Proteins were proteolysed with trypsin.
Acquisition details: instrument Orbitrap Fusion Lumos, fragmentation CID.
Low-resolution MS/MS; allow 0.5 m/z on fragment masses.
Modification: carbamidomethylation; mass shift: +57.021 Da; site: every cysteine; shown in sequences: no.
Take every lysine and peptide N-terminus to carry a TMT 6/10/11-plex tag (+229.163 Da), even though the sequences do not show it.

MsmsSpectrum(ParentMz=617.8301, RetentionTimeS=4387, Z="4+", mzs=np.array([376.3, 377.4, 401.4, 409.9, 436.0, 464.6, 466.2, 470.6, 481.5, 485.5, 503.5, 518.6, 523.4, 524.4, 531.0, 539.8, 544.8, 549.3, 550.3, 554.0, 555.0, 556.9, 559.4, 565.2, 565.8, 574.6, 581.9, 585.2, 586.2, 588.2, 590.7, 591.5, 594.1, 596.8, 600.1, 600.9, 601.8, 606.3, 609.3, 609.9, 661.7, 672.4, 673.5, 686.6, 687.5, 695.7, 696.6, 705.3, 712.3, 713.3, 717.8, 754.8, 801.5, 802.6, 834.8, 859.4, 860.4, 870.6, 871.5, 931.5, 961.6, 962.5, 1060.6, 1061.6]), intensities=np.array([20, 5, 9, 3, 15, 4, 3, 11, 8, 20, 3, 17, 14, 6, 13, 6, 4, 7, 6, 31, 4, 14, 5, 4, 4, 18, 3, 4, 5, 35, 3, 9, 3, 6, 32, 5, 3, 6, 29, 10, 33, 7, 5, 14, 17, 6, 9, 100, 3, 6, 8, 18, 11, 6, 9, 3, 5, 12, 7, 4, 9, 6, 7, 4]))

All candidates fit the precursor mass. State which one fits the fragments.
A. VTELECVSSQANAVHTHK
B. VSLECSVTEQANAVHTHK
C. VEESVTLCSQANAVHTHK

Choice A, VTELECVSSQANAVHTHK. b and y ions with a match: 16 for A, 3 for B and 5 for C.

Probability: 99%
Assigned peaks:
ion	m/z
y1	376.3
y1 isotope	377.4
y11+++	470.6
y7++	518.6
b7++	531.0
y8++	554.0
y13+++	556.9
b3	559.4
y14+++	600.1
y10++	661.7
b4	672.4
y11++	705.3
b11++	717.8
y12++	754.8
b5	801.5
b5 isotope	802.6
y13++	834.8
b6	961.6
b6 isotope	962.5
b7	1060.6
b7 isotope	1061.6